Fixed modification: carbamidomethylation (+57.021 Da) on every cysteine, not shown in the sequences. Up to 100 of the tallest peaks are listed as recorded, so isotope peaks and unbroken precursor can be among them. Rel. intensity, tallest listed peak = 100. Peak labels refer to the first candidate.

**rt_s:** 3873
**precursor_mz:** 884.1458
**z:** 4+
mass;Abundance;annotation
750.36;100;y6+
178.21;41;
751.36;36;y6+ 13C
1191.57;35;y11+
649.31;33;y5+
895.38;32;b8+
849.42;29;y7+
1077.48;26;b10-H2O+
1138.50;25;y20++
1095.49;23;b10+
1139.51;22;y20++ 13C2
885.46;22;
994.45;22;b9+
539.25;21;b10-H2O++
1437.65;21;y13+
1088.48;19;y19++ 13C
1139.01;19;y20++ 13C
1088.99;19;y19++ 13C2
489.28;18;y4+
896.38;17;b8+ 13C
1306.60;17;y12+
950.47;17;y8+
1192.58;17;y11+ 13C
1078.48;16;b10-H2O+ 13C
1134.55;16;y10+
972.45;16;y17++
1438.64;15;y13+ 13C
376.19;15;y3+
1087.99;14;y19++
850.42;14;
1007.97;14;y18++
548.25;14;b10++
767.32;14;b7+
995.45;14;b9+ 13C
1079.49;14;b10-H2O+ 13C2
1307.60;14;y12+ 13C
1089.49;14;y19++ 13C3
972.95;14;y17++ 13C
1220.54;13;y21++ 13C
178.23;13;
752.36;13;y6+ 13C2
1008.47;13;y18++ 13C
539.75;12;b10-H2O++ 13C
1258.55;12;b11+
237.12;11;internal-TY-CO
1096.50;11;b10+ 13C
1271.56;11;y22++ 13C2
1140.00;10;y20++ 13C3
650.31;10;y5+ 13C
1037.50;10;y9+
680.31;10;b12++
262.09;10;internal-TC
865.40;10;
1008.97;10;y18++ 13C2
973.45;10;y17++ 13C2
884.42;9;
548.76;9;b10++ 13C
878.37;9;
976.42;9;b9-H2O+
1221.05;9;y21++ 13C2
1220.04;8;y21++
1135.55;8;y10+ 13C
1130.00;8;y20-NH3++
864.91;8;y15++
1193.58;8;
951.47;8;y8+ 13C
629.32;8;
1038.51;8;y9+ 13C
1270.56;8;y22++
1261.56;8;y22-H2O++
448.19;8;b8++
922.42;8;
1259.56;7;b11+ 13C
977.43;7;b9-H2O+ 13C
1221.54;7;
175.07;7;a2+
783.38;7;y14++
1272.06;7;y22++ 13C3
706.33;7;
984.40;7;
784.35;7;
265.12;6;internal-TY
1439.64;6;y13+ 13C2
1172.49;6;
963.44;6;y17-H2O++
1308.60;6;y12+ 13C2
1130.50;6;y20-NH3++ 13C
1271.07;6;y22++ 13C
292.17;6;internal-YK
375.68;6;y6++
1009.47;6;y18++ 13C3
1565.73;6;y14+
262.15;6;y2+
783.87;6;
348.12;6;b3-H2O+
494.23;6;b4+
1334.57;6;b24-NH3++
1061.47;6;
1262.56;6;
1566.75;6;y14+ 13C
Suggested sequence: DSYKSGEQVTYTCATNYKMDGPSTVTCINSR
ID confidence: almost certain
Modified residues: only the fixed ones; Error: -0.1 ppm; Bond coverage: 23 of 30; Measured neutral mass: 3532.554 Da

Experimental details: Material from Macaca mulatta was analysed. Conditions of this sample: material: depleted plasma; health: cortical injury of primary motor cortex; time: 14 days after injury (before second infusion). For digestion, trypsin was used. These are HCD spectra acquired on Orbitrap Fusion Lumos.